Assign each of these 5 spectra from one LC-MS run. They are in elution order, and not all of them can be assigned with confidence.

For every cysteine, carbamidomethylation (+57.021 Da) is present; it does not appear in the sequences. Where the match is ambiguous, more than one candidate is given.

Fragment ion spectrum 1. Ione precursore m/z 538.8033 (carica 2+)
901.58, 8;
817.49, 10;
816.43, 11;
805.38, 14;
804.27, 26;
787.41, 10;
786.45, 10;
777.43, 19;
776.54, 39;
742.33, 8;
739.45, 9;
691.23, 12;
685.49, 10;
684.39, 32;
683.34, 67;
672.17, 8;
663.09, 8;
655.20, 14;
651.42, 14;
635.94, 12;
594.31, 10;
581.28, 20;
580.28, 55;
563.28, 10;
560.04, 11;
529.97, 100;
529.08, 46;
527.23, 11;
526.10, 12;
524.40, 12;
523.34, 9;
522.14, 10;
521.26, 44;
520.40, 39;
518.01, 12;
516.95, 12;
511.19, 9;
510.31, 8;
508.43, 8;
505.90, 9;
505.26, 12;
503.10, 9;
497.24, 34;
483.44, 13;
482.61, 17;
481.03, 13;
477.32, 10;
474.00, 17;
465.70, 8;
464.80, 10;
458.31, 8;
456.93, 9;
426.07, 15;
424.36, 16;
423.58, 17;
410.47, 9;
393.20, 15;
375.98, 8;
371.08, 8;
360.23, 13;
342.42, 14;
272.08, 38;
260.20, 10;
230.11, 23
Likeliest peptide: (+42.01)-AGLGRPGPGPR [weak, 55%]
Ions assigned:
ion	m/z
prec-H2O++	529.97
y6	580.28
y2	272.08
b5	497.24
y6 isotope	581.28
y4	426.07
b7	651.42
b6	594.31
b9-H2O	787.41
y6-NH3	563.28

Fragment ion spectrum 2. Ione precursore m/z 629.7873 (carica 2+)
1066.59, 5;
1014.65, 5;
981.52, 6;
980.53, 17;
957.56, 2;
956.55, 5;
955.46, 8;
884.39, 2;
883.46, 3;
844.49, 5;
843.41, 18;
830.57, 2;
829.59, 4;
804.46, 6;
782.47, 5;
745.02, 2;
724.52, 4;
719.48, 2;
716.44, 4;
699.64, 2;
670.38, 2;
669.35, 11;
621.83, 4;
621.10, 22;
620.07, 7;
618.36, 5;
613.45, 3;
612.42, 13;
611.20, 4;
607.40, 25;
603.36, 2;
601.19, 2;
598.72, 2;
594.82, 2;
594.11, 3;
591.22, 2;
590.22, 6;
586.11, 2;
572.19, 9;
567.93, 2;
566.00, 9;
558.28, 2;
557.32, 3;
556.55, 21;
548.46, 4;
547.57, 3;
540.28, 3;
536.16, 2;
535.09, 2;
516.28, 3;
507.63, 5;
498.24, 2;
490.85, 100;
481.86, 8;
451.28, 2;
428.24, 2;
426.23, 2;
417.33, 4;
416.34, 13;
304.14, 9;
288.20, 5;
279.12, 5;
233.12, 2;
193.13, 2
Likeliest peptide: no reliable match

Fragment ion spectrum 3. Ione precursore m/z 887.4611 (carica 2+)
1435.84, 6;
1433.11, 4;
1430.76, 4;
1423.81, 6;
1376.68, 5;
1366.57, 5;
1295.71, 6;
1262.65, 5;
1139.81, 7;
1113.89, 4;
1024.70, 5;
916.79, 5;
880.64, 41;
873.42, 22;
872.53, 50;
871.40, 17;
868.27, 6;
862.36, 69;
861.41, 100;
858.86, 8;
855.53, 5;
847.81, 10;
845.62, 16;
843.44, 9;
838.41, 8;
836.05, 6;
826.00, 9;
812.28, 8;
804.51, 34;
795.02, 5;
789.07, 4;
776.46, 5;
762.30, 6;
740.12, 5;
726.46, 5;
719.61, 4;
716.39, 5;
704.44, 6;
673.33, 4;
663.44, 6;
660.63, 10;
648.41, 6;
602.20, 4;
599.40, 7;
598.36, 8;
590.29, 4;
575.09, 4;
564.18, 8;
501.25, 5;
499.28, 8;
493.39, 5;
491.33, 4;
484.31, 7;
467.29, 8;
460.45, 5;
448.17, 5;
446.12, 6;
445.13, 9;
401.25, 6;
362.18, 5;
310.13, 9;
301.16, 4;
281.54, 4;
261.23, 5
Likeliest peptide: unidentified

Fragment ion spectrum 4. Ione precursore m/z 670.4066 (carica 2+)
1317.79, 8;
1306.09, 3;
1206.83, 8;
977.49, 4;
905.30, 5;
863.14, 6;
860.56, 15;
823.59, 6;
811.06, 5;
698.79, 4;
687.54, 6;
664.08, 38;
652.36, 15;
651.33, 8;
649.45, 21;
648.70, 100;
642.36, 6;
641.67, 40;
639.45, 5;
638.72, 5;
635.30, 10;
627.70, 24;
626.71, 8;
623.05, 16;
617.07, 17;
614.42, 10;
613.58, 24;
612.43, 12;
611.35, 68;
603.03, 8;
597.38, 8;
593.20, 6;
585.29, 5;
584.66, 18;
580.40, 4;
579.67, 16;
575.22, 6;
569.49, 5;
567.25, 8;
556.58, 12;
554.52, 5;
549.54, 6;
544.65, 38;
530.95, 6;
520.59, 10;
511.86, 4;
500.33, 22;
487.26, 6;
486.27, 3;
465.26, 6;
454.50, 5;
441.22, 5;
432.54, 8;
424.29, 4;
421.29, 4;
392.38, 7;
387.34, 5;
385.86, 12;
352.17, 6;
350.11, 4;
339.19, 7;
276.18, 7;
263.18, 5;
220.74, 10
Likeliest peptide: none found

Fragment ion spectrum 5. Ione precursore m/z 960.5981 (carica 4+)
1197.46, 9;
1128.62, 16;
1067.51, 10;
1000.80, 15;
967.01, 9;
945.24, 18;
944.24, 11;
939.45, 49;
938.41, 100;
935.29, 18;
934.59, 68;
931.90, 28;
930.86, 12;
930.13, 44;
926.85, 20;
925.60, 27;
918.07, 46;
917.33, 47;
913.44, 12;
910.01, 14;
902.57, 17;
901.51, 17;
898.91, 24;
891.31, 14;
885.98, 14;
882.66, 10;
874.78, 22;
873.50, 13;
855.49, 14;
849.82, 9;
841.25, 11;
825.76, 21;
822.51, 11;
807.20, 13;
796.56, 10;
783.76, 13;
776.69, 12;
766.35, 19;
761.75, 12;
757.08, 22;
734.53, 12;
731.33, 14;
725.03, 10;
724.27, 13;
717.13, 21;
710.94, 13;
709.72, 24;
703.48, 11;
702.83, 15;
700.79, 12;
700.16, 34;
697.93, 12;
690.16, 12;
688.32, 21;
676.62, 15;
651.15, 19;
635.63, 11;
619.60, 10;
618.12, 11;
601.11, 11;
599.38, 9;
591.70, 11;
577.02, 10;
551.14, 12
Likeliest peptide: none found

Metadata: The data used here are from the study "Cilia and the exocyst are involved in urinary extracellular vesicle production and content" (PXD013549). The sample comes from Canis lupus familiaris. The study asks how the exocyst subunit Exoc5, needed for ciliogenesis, affects the number and protein content of extracellular vesicles released by kidney tubule (MDCK) cells. Vesicles from control, Exoc5 knockdown and EXOC5 overexpressing MDCK cells, each in triplicate, were analysed by shotgun proteomics. EVs from conditioned medium isolated by differential ultracentrifugation (143,000 x g); reduced, alkylated, trypsin-digested with deoxycholate, Strata-X cleanup; nano-LC C18 5–50% acetonitrile gradient on Orbitrap Elite. The sample: strain: MDCK; material: extracellular vesicles from conditioned medium; medium: MEM with 5% exosome-depleted FBS; extract: ultracentrifugation pellet, tryptic digest. Digestion was done with trypsin. Measurements were performed with LTQ Orbitrap Elite as the instrument. Fragment masses are of low resolution, good to about 0.5 m/z.